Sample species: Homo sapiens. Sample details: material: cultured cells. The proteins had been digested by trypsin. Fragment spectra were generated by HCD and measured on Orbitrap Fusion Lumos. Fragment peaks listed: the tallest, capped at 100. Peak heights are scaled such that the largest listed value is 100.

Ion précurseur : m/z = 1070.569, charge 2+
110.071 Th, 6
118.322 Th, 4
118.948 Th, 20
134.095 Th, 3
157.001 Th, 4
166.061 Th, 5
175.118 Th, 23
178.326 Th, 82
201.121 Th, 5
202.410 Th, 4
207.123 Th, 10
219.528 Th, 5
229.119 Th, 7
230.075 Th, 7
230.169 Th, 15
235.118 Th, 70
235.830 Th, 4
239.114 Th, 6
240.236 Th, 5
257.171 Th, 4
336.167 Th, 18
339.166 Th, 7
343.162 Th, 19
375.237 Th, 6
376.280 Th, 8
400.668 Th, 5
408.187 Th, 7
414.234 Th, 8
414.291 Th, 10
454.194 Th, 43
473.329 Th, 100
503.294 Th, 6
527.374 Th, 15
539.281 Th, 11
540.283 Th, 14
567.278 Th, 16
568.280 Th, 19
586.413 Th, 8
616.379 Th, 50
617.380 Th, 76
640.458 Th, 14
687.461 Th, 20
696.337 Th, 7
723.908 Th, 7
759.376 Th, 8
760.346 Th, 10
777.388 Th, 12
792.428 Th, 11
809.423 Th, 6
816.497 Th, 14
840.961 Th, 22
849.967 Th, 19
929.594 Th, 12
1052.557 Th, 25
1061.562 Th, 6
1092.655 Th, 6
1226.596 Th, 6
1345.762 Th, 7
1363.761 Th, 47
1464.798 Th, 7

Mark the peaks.
376.280,y1 +K(tmt)
473.329,y2 +P
586.413,y3 +L
687.461,y4 +T
816.497,y5 +E
929.594,y6 +I
1092.655,y7 +Y
1363.761,y10 +PSS
1464.798,y11 +T
849.967,y13++ +PH
229.119,b2 +LD
343.162,b3 +N
539.281,b5 +VP
777.388,b7 +HT
1345.762,y10-H2O
723.908,y11-H2O++
792.428,y12-H2O++
840.961,y13-H2O++
759.376,b7-H2O
201.121,a2
1061.562,precursor-H2O++
336.167,internal-PHT
110.071,immonium H
230.169,intact tag

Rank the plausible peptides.
LDNVPHTPSSYIETLPK(tmt)
Confidence: high, 90%
Not ruled out: none in contention